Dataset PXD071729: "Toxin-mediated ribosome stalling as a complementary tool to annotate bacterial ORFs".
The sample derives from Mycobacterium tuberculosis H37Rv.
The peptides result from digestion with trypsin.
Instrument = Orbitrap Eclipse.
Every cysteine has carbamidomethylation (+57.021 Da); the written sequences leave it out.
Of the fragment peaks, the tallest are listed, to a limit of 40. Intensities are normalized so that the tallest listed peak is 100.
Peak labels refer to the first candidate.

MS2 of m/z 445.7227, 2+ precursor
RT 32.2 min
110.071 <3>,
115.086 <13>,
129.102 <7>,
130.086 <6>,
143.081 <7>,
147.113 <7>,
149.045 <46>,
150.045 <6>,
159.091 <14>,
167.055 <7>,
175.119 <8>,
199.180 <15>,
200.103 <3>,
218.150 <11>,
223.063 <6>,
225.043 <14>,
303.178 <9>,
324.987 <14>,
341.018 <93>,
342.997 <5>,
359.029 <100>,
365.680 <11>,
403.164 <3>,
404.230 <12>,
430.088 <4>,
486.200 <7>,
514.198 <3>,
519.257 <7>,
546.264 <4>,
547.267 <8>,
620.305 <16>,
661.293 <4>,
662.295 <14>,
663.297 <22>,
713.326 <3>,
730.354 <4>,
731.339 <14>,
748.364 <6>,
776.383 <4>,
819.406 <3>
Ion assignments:
- 147.113: y1
- 218.150: y2
- 404.230: y3
- 519.257: y4
- 620.305: y5
- 748.364: y6
- 819.406: y7
- 143.081: b2
- 129.102: y1-H2O
- 130.086: y1-NH3
- 730.354: y6-H2O
- 731.339: y6-NH3
- 365.680: y6-H2O++
- 115.086: a2
- 403.164: int TDW
- 159.091: W immonium
Possible peptides:
  AAQTDWAK [0.99]
Mods: none; Formula: C39H59N11O13; Calculated mass: 889.4294 Da; Precursor mass error: +1.6 ppm; Share of listed intensity explained: 26%; Bond coverage: 7 of 7; From protein: Putative succinate-semialdehyde dehydrogenase [NADP(+)] 2 (gabD2, P9WNX7); Organism: Mycobacterium tuberculosis; Measured neutral mass: 889.431 Da